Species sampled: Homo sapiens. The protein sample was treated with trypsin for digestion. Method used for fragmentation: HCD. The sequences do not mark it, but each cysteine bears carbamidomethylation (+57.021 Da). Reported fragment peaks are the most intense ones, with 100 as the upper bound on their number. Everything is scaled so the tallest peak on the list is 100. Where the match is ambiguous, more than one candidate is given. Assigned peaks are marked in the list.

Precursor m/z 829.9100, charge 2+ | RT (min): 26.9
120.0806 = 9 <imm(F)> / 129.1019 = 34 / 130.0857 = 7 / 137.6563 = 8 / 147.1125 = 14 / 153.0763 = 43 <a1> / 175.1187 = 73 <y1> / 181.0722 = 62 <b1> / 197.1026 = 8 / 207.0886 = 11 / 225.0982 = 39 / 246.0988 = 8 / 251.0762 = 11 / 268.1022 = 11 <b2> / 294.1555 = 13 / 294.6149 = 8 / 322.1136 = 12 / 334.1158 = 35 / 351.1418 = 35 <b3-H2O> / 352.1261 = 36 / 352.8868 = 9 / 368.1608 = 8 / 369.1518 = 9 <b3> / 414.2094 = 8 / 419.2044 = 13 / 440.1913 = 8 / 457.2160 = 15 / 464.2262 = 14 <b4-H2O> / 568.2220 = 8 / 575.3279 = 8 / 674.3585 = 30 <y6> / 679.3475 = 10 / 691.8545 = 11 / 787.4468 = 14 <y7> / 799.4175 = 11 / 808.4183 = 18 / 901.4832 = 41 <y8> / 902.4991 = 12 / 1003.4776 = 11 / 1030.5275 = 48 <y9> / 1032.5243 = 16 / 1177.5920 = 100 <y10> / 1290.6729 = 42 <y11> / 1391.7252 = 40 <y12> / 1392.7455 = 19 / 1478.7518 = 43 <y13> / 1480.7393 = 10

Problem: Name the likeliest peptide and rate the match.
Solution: [Carbamyl]-HSTIFENLANKADR, 90%